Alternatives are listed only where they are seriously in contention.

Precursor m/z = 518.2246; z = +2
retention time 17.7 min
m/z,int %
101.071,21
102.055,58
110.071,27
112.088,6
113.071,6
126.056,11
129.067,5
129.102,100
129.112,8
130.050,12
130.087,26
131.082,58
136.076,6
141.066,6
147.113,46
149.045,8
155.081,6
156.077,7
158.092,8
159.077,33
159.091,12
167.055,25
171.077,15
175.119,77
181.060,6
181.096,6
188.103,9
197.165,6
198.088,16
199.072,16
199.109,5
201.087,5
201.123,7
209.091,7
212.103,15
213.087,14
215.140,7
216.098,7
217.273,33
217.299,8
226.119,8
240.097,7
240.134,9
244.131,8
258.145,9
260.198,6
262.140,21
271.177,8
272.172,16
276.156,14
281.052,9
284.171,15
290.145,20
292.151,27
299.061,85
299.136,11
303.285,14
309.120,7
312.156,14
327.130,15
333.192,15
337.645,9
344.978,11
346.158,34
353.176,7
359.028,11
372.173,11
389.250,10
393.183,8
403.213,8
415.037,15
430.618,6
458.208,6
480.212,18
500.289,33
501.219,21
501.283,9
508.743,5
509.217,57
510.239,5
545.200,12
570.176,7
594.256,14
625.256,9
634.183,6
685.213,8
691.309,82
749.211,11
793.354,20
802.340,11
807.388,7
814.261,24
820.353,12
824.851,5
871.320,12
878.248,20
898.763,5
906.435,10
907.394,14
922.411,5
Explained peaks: 101.071: a1, 102.055: imm. E, 129.102: y1-H2O, 130.087: y1-NH3, 147.113: y1, 188.103: a2, 198.088: b2-H2O, 199.072: b2-NH3, 216.098: b2, 244.131: y2-H2O, 262.140: y2, 299.136: int(PNS), 327.130: b3-H2O, 337.645: y6-NH3^2+, 346.158: y6^2+, 393.183: y3, 480.212: y4, 509.217: precursor-H2O^2+, 545.200: int(PNSMD), 594.256: y5, 625.256: b6-H2O, 691.309: y6, 802.340: y7-H2O, 820.353: y7, 871.320: b8-H2O
Proposed peptides:
1. QSEPNSMDK: 0.99
PTMs: none; Chemical formula: C40H66N12O18S; Theoretical neutral mass: 1034.4339 Da; Error: +0.7 ppm; Bonds covered: 7 of 8; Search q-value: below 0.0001; Neutral mass: 1034.435 Da

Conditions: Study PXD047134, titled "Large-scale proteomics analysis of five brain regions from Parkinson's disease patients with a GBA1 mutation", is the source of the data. Sample species: Homo sapiens. Tissue lysed in 5% SDS, S-Trap digestion with trypsin, nanoUPLC C18 (T3 HSS) 150 min gradient, Q Exactive HFX, data-dependent acquisition Top20. Sample details: material: brain tissue; clinical group: idiopathic Parkinson's disease. Proteins were subjected to digestion with trypsin. For these spectra the fragmentation method was HCD.